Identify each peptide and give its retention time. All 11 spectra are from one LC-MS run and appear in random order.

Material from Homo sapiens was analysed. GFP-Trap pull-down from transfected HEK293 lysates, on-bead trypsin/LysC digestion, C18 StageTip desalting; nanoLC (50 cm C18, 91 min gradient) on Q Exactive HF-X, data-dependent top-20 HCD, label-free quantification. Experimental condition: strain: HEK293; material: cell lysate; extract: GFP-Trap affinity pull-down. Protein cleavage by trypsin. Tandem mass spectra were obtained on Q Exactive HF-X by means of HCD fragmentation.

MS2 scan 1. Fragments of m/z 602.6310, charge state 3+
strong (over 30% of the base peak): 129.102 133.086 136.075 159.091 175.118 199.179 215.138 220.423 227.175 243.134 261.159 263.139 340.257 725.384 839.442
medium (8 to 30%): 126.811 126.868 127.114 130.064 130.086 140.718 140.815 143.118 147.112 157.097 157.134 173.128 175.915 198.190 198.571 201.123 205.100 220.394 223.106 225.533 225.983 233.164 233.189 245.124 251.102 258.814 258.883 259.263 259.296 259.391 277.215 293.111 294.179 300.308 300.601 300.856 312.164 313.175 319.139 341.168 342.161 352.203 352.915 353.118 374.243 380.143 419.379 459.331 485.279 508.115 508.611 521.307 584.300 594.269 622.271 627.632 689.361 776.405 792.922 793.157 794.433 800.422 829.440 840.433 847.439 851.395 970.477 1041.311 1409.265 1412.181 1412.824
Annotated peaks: 147.11 y1 +K | 294.18 y2 +F | 521.31 y4 +NL | 261.16 y4^2 | 725.38 y6 +GF | 839.44 y7 +N | 970.48 y8 +M | 243.13 b2 +LE | 622.27 b5 +SYE | 129.10 y1-18 | 130.09 y1-17 | 584.30 y10-17^2 | 215.14 a2 | 136.08 Imm-Y
Leading candidate: LESYEITMNGFNLFK (prob. 0.99)
RT (min): 89.4

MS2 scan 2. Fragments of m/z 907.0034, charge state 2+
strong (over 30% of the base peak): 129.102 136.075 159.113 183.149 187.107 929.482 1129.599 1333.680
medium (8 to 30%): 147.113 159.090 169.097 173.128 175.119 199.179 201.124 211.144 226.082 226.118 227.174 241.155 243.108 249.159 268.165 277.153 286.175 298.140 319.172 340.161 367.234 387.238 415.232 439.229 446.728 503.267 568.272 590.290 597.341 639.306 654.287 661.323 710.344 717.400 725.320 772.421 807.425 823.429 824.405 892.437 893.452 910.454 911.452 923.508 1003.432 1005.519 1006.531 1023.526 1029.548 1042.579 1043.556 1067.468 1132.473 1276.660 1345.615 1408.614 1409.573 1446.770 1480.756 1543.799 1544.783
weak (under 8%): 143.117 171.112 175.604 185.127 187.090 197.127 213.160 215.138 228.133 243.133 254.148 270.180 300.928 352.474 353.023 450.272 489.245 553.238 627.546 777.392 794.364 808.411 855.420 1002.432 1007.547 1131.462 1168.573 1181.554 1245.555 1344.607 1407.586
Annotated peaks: 175.12 y1 +R | 717.40 y6 | 929.48 y8 +PD | 1042.58 y9 +L | 1129.60 y10 +S | 1276.66 y11 +F | 1333.68 y12 +G | 1446.77 y13 +I | 772.42 y14^2 +P | 270.18 b3 +VGL | 367.23 b4 +P | 129.10 a2 | 268.17 int(GLP) | 415.23 int(PIGF)
Leading candidate: VGLPIGFSLPDCLQVVR (prob. 0.99)
Probably co-isolated: SVVPGGGAVEAALSIYLENYATSM(ox)GSR/3 at m/z 905.78, with 187.11 b2 | 286.18 b3 | 319.17 y3 | 553.24 y5 | 654.29 y6 | 725.32 y7 | 1002.43 y9 | 1131.46 y10
RT (min): 103.6

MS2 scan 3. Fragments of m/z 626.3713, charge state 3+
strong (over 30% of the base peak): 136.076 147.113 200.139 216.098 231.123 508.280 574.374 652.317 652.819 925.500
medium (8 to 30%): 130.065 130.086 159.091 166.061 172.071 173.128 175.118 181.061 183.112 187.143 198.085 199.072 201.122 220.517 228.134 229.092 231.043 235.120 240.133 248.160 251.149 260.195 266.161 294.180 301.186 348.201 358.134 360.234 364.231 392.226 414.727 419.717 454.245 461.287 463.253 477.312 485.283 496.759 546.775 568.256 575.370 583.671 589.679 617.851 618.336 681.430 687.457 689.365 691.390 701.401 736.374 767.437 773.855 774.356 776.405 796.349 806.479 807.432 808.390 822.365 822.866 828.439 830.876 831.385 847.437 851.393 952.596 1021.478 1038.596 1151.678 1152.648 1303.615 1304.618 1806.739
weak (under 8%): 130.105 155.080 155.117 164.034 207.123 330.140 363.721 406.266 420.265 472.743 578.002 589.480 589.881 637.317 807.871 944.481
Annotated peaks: 175.12 y1 +R | 691.39 y6 | 828.44 y7 +H | 414.73 y7^2 | 925.50 y8 +P | 463.25 y8^2 | 1038.60 y9 +I | 1151.68 y10 +L | 701.40 y12^2 +HL | 806.48 y14^2 +PL | 583.67 y15^3 +H | 266.16 b2 +KH | 363.72 b6^2 | 420.27 b7^2 +L | 952.60 b8 +I
Leading candidate: KHPLHLLIPHGAFQIR (prob. 0.99)
RT (min): 44.1

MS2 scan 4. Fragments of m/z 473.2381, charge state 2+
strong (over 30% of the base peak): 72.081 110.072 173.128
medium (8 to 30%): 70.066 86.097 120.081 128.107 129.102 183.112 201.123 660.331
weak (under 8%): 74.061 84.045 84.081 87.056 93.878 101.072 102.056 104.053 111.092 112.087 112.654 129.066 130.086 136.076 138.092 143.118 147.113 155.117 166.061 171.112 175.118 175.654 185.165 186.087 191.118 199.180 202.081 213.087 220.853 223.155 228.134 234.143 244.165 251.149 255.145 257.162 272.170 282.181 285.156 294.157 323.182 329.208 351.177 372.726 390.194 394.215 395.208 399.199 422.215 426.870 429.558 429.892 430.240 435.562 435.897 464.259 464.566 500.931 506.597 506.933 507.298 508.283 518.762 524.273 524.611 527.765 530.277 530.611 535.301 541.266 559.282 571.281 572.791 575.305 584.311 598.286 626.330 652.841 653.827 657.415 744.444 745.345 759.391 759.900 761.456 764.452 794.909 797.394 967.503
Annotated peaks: 147.11 y1 +K | 234.14 y2 +S | 541.27 y5 +SGY | 598.29 y6 +G | 745.35 y7 +F | 201.12 b2 +SL | 129.10 y1-18 | 130.09 y1-17 | 183.11 b2-18 | 173.13 a2 | 202.08 int(GSG) | 84.08 Imm-K-17 | 86.10 Imm-L/I | 120.08 Imm-F | 136.08 Imm-Y
Leading candidate: SLFGSGYSK (prob. 0.98)
Probably co-isolated: VTVAGGVHISGLHTESAPR/4 at m/z 472.76, with 175.12 y1 | 272.17 y2 | 430.24 y4 | 559.28 y5 | 660.33 y6 | 797.39 y7
RT (min): 39.7

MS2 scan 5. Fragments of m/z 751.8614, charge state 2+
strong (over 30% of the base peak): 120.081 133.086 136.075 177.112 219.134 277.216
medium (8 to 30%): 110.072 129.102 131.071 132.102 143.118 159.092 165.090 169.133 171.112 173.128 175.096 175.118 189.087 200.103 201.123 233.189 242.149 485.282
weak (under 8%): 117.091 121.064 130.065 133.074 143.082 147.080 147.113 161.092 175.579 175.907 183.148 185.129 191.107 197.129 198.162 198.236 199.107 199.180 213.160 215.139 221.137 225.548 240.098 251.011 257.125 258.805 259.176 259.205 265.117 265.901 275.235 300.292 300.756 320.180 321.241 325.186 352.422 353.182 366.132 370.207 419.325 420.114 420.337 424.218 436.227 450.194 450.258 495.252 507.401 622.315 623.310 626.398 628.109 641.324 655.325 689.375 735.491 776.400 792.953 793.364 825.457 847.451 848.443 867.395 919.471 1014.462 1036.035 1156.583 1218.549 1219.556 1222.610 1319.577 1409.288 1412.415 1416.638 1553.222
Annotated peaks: 132.10 y1 +L | 219.13 y2 +S | 320.18 y3 +T | 171.11 b2 +GL | 242.15 b3 +A | 370.21 b4 +Q | 201.12 y2-18 | 353.18 b4-17 | 143.12 a2 | 136.08 Imm-Y | 159.09 Imm-W
Leading candidate: GLAQWVDSYYTSL (prob. 0.99)
Probably co-isolated: QQLAAEPVPTGFFNMWGFGR/3 at m/z 751.70, with 175.12 y1 | 257.13 b2 | 436.23 y4 | 641.32 b6 | 867.40 y7 | 1014.46 y8 | 1218.55 y10 | 1416.64 y12
RT (min): 101.3

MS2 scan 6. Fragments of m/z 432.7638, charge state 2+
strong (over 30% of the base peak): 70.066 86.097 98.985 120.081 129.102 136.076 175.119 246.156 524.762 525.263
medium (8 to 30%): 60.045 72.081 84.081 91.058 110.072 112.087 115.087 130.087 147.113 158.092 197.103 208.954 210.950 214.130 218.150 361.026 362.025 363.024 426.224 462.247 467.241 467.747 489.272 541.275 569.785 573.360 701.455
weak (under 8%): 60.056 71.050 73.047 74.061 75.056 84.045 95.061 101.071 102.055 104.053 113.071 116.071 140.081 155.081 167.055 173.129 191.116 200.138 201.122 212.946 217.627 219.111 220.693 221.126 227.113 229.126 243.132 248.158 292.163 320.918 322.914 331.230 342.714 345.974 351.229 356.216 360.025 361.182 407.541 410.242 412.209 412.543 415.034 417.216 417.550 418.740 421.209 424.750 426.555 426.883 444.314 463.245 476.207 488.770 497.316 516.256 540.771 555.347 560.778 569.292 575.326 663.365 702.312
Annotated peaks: 147.11 y1 +K | 218.15 y2 +A | 331.23 y3 +L | 444.31 y4 +L | 573.36 y5 +E | 701.46 y6 +K | 351.23 y6^2 | 292.16 b2 +YK | 421.21 b3 +E | 129.10 y1-18 | 130.09 y1-17 | 200.14 y2-18 | 201.12 y2-17 | 555.35 y5-18 | 342.71 y6-17^2 | 84.05 Imm-E-18 | 84.08 Imm-K-17 | 86.10 Imm-L/I | 102.06 Imm-E | 136.08 Imm-Y
Leading candidate: YKELLAK (prob. 0.99)
RT (min): 24.3

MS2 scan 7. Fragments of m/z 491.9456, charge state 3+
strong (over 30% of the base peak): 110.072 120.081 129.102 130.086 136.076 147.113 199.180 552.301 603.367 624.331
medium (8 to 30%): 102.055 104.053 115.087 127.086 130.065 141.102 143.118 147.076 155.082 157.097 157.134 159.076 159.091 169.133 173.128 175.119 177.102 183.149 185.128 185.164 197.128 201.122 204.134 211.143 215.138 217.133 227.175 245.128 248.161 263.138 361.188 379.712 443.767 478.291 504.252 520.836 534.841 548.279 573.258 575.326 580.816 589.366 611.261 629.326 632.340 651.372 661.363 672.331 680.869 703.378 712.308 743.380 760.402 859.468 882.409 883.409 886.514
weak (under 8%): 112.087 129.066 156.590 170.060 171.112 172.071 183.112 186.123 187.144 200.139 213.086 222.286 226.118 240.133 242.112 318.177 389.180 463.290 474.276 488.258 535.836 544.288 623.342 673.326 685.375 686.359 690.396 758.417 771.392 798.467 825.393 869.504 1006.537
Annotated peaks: 147.11 y1 +K | 204.13 y2 +G | 318.18 y3 +N | 504.25 y4 +W | 632.34 y5 +K | 760.40 y6 +Q | 859.47 y7 +V | 1006.54 y8 +F | 552.30 y9^2 +P | 580.82 y10^2 +G | 624.33 y11^2 +S | 680.87 y12^2 +L | 227.18 b2 +IL | 129.10 y1-18 | 130.09 y1-17 | 186.12 y2-18 | 743.38 y6-17 | 199.18 a2 | 242.11 int(SGP) | 389.18 int(SGPF) | 120.08 Imm-F | 159.09 Imm-W
Leading candidate: ILSGPFVQKWNGK (prob. 0.99)
RT (min): 50.9

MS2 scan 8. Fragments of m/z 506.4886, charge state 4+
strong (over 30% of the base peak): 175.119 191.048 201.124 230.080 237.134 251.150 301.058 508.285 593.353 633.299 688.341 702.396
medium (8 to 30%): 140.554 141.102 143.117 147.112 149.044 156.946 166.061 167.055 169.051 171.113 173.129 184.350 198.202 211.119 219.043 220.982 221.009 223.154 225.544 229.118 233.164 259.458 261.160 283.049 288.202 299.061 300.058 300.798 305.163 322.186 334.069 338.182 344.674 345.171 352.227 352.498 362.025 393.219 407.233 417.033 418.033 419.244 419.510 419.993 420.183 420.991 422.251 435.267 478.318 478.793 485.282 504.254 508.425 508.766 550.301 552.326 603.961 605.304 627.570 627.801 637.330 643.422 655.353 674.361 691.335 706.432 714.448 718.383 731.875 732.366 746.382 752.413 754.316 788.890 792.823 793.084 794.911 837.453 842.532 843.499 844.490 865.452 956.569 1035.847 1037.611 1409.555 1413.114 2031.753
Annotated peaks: 175.12 y1 +R | 288.20 y2 +L | 593.35 y5 +PAH | 706.43 y6 +L | 843.50 y7 +H | 422.25 y7^2 | 956.57 y8 +L | 478.79 y8^2 | 552.33 y9^2 +F | 674.36 y11^2 +DE | 731.88 y12^2 +D | 788.89 y13^2 +N | 219.04 b2 +DC | 334.07 b3 +D | 191.05 a2 | 322.19 int(AHL)
Leading candidate: DCDINDDEFLHLPAHLR (prob. 0.99)
Probably co-isolated: VLRYEGFFGLYR/3 at m/z 507.27, with 338.18 y2 | 508.29 y4 | 655.35 y5 | 718.38 b6 | 865.45 b7
RT (min): 68.4

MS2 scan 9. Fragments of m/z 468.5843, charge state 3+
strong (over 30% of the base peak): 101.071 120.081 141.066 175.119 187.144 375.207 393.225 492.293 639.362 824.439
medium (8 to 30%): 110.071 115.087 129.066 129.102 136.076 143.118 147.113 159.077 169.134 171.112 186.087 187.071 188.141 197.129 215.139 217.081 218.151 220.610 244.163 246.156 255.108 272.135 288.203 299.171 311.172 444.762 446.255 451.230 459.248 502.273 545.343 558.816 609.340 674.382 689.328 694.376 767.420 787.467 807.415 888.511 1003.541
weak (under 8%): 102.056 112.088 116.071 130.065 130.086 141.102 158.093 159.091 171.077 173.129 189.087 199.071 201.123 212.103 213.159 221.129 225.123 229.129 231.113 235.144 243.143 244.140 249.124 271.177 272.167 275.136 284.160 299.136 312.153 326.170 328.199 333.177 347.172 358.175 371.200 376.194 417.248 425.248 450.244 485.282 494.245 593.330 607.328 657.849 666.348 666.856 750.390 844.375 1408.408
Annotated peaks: 175.12 y1 +R | 288.20 y2 +I | 417.25 y3 +E | 545.34 y4 +K | 674.38 y5 +E | 787.47 y6 +I | 888.51 y7 +T | 444.76 y7^2 | 1003.54 y8 +D | 502.27 y8^2 | 558.82 y9^2 +I | 609.34 y10^2 +T | 666.86 y11^2 +D | 187.07 b2 +AD | 158.09 y1-17 | 271.18 y2-17 | 657.85 y11-18^2 | 159.08 a2 | 102.06 Imm-E | 112.09 Imm-R-17
Leading candidate: ADTIDTIEKEIR (prob. 0.99)
Probably co-isolated: IGQFVFAR/2 at m/z 469.27, with 171.11 b2 | 246.16 y2 | 299.17 b3 | 393.23 y3 | 492.29 y4 | 639.36 y5 | 767.42 y6 | 824.44 y7
RT (min): 55.1

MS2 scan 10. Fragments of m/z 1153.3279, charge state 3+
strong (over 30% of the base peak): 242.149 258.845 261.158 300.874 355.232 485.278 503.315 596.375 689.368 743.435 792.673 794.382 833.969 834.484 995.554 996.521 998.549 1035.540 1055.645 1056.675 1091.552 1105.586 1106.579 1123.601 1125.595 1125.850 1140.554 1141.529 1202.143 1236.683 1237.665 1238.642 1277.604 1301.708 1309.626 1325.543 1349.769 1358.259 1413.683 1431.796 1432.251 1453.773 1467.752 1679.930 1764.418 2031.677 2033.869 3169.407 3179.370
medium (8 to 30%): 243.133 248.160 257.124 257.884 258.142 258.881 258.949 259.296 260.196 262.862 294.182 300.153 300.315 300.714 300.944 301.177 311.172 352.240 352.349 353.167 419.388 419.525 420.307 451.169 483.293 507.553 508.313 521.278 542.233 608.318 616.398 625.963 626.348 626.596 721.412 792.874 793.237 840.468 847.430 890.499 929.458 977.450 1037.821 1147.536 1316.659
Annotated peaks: 260.20 y2 +IK | 503.32 y5 +GSV | 616.40 y6 +I | 995.55 y9 +QNH | 1123.60 y10 +Q | 1236.68 y11 +I | 1349.77 y12 +L | 1202.14 y22^2 | 1237.67 y23^2 +A | 1301.71 y24^2 +K | 1358.26 y25^2 +L | 1431.80 y26^2 +F | 355.23 b3 +LLQ | 483.29 b4 +Q | 596.38 b5 +L | 743.44 b6 +F | 1055.65 b9 +LKA | 833.97 b15^2 | 890.50 b16^2 +L | 998.55 b18^2 +TD | 1105.59 y10-18 | 1106.58 y10-17 | 258.14 int(IGS)
Leading candidate: LLQQLFLKAPVNTAELTDLLIQQNHIGSVIK (prob. 0.99)
RT (min): 95.9

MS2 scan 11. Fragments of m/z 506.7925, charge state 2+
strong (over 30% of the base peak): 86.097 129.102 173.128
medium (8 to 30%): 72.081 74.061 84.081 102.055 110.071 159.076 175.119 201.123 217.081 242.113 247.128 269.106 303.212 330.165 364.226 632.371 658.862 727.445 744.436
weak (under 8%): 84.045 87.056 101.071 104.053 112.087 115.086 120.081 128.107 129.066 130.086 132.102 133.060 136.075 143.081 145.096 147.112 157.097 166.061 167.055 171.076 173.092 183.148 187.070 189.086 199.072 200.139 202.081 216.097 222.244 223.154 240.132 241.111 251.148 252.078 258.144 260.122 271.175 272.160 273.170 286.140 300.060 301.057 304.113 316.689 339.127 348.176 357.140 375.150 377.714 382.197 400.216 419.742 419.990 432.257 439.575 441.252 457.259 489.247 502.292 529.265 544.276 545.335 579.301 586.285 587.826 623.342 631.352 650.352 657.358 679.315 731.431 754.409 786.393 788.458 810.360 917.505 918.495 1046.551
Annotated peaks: 175.12 y1 +R | 502.29 y4 +DVI | 727.45 y6 +PK | 364.23 y6^2 | 457.26 y8^2 +GE | 157.10 b2 +VG | 286.14 b3 +E | 271.18 y2-17 | 129.10 a2 | 258.14 a3 | 72.08 Imm-V | 84.05 Imm-E-18 | 84.08 Imm-K-17 | 86.10 Imm-L/I | 102.06 Imm-E | 112.09 Imm-R-17
Leading candidate: VGEPKDVIR (prob. 0.95)
RT (min): 25.2